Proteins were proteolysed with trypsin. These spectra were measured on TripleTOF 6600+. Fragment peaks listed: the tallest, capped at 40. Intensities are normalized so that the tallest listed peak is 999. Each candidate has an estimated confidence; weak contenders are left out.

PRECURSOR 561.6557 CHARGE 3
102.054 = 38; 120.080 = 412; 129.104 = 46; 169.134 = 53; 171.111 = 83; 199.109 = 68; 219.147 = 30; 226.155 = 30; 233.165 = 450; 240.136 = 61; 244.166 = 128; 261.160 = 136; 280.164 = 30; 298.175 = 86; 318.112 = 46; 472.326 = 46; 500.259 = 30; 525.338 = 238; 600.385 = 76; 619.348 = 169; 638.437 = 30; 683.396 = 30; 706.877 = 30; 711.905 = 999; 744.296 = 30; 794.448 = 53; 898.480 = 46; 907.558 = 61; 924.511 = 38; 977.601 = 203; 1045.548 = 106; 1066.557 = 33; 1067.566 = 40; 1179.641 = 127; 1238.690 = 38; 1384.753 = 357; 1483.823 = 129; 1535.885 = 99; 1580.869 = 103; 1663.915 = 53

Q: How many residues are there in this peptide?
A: 15 residues.

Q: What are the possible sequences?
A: FLGMEKPELIPALPK
Reliability: almost certain

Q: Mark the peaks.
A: y2 (244.166); y5 (525.338); y9 (977.601); y12++ (683.396); y13++ (711.905); y14 (1535.885); b2 (261.160); b9 (1045.548); y2-H2O (226.155); a2 (233.165); internal-GME (318.112); Imm-E (102.054); Imm-F (120.080)
Likely co-fragmented peptide: TPVFGIC[+57.0215]LGHQLIAR (3+, m/z 561.31): b2 (199.109); b3 (298.175); y4 (472.326); y5 (600.385); y12 (1384.753); y13 (1483.823); y14 (1580.869)